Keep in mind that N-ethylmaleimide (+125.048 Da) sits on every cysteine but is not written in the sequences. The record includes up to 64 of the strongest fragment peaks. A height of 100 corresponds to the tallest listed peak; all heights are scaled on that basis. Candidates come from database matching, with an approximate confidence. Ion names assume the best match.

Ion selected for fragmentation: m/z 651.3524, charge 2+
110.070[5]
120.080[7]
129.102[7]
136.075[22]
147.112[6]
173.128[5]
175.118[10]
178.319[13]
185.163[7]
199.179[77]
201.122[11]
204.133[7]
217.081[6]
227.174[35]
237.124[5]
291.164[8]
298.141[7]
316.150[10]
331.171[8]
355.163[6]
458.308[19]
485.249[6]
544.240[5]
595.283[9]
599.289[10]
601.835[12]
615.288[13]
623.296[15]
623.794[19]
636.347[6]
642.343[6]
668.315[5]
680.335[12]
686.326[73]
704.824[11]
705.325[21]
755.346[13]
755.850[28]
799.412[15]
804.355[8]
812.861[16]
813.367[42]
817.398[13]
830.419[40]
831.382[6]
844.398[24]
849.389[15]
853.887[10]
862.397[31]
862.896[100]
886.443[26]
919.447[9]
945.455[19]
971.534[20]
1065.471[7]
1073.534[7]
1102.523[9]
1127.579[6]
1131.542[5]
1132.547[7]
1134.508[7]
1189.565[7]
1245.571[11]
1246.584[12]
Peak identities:
175.118 → y1
331.171 → b3
458.308 → y4
485.249 → b5
642.343 → prec-H2O++
844.398 → b8
971.534 → y9
1127.579 → b11
Candidate: SSRPGMLDILGR [fairly confident, 90%]
Mods: none; Error: -1.5 ppm; Intensity explained: 10%; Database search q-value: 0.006; Observed mass: 1300.690 Da
Looks chimeric with: IIVDTYGGWGAHGGGAFSGK (3+, m/z 650.65): y1 147.112, y2 204.133, b2 227.174, y3 291.164, y8 680.335, y9 817.398, y11 945.455, y14 1245.571

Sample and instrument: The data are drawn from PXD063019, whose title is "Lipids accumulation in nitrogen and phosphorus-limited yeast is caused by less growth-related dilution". The study's record names Yarrowia lipolytica and Rhodotorula toruloides. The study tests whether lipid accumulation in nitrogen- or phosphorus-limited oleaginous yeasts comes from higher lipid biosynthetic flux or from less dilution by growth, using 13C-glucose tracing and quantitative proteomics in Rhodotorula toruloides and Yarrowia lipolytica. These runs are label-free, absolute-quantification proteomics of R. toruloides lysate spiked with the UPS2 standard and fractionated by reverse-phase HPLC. Recorded for this sample: strain: IFO0880; material: cells; method: label-free data-dependent acquisition, Orbitrap Fusion Lumos. Proteolytic enzyme: trypsin. MS2 fragmentation method: HCD.